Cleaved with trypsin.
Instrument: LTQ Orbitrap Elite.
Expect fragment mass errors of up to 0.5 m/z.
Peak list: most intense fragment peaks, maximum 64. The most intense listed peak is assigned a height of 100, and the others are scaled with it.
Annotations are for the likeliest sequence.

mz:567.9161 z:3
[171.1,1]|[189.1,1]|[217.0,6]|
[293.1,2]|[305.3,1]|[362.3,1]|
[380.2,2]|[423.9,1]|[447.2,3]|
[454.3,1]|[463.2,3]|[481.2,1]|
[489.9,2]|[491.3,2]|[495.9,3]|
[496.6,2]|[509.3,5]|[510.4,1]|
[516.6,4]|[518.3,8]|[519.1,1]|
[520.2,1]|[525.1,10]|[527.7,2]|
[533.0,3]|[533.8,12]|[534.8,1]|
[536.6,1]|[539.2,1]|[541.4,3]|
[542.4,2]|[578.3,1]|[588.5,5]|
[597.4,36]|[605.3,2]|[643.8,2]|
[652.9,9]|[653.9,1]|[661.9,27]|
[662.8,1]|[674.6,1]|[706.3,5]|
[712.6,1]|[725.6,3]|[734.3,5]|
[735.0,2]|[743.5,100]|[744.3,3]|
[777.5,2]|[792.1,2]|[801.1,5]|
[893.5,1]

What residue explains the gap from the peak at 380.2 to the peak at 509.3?
The peaks are 129.1 apart, matching glutamate (E) with residue mass 129.0.

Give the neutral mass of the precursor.
Taking the proton mass 1.00728 off the m/z and then multiplying by 3 gives 1700.726 Da.

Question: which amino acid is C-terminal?
Lysine, symbol K.

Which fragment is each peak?
ion	m/z
y7	777.5
y10(2+)	518.3
y12(2+)	597.4
y13(2+)	661.9
y14(2+)	743.5
y15(2+)	801.1
b2	217.0
b3	380.2
b4	509.3
b9(2+)	463.2
y13-H2O(2+)	652.9
b4 M+1	510.4

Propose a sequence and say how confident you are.
TDYESAGNSATYHGTK
Match confidence: 99%